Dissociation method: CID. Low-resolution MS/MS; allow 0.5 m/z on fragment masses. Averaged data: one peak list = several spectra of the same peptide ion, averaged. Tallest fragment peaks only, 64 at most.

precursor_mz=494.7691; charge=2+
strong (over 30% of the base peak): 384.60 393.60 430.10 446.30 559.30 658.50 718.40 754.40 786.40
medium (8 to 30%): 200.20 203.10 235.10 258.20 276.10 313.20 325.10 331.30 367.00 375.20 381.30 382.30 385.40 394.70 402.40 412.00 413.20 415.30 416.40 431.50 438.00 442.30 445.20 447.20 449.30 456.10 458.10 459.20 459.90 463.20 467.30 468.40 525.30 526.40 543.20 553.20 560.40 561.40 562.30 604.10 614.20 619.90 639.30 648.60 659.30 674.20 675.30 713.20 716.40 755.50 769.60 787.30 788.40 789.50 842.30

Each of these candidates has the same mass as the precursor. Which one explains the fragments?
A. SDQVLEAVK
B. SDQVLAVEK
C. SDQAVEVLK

The answer is B. Matching b and y ions: 10 for A, 14 for B and 7 for C.

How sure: 99%
Fragment ions: b2 (203.10), y2 (276.10), y3 (375.20), y7^2 (393.60), b4 (430.10), y4 (446.30), y4 iso1 (447.20), b5 (543.20), y5 (559.30), y5 iso1 (560.40), b6 (614.20), y6 (658.50), y7 (786.40), y7 iso1 (787.30), b8 (842.30)